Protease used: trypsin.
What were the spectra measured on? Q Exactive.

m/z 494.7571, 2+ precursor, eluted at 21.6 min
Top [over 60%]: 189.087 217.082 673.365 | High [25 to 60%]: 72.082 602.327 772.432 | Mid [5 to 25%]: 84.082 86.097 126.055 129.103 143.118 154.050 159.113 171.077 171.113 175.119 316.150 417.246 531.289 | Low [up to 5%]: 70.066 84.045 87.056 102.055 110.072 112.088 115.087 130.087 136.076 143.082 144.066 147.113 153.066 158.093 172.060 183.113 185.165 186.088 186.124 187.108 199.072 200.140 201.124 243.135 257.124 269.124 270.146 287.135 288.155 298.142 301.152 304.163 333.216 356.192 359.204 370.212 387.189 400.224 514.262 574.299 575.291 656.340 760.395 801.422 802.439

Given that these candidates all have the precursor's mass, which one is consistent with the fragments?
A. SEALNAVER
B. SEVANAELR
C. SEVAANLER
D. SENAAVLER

SEVAANLER, choice C.

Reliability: confident
Assigned peaks:
217.082	b2
673.365	y6
189.087	a2
772.432	y7
602.327	y5
72.082	immonium V
175.119	y1
531.289	y4
316.150	b3
86.097	immonium L/I
143.118	VA-CO internal
171.113	VA internal
417.246	y3
257.124	AAN internal
102.055	immonium E
304.163	y2
514.262	y4-NH3
87.056	immonium N
186.088	AN internal
387.189	b4
656.340	y6-NH3
199.072	b2-H2O
143.082	AA internal
400.224	y3-NH3
158.093	y1-NH3
370.212	AANL internal
288.155	a3
115.087	AA-CO internal
356.192	VAAN internal
287.135	y2-NH3
243.135	LE internal
84.045	immonium E-H2O
298.142	b3-H2O
112.088	immonium R-NH3